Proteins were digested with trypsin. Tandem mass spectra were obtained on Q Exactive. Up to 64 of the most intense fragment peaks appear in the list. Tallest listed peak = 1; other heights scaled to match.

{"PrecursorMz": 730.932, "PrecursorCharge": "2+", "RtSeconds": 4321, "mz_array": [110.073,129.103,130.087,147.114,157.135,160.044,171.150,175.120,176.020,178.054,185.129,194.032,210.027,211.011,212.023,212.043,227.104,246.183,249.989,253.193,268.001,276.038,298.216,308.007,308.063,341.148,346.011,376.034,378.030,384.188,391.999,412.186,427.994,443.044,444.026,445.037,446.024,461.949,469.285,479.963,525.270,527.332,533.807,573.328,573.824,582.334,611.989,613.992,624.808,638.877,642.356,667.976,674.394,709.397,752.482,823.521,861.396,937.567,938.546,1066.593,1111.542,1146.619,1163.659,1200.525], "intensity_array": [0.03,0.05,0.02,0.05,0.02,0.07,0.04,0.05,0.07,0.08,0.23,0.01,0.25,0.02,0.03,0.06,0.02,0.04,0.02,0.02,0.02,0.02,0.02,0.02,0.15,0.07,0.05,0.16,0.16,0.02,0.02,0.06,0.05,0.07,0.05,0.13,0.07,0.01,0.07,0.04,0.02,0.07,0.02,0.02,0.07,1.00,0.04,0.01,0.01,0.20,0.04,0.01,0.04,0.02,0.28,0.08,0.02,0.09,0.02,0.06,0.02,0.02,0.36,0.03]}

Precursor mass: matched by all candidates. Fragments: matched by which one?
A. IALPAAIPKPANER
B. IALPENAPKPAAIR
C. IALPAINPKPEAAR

B
A count of matched b and y ions gives 9 for A, 14 for B and 9 for C.

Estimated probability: 0.99
Ion assignments:
582.33  y11(2+)
1163.66  y11
752.48  y7
185.13  b2
638.88  y12(2+)
937.57  y9
823.52  y8
527.33  y5
469.29  y9(2+)
573.82  y11-NH3(2+)
341.15  internal-PEN
412.19  internal-PENA
175.12  y1
674.39  y13(2+)
157.14  a2
227.10  internal-PE
709.40  b7
533.81  y10(2+)
573.33  y11-H2O(2+)
298.22  b3